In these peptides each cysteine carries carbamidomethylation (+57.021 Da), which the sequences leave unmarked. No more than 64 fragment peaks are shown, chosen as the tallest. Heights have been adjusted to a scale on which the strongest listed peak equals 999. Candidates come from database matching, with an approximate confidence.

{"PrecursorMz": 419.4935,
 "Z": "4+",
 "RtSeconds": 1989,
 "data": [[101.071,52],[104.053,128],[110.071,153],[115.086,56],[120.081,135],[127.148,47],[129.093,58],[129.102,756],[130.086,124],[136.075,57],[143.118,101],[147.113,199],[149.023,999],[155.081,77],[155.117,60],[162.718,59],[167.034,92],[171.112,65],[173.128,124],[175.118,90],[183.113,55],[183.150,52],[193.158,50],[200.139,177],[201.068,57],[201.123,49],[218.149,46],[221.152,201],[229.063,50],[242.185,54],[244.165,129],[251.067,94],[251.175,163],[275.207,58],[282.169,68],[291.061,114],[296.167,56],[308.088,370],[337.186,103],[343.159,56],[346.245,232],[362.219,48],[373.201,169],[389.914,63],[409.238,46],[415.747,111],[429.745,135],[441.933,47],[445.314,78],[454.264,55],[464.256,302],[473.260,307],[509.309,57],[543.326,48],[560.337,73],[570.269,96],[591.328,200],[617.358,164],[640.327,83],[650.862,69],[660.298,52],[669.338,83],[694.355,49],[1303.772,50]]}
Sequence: (+26.02)-IKGEHPGLSIGDVAKK
Certainty: likely
Interpreted peaks: 110.071 = imm H; 129.102 = y1-H2O; 130.086 = y1-NH3; 147.113 = y1; 251.175 = b2-NH3; 275.207 = y2; 296.167 = b5 2+; 343.159 = int GDVA; 346.245 = y3; 362.219 = y11 3+; 373.201 = b7 2+; 409.238 = y8 2+; 429.745 = b8 2+; 445.314 = y4; 454.264 = b4; 464.256 = b9-H2O 2+; 473.260 = b9 2+; 560.337 = y5; 591.328 = b5; 617.358 = y6

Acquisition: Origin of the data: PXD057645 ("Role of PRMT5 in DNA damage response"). Species: Homo sapiens. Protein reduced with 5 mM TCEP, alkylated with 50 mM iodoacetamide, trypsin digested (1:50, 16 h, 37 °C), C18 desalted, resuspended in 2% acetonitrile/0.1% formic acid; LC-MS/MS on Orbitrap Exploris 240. Cleaved with trypsin. MS instrument: Orbitrap Exploris 240 | fragmentation: HCD.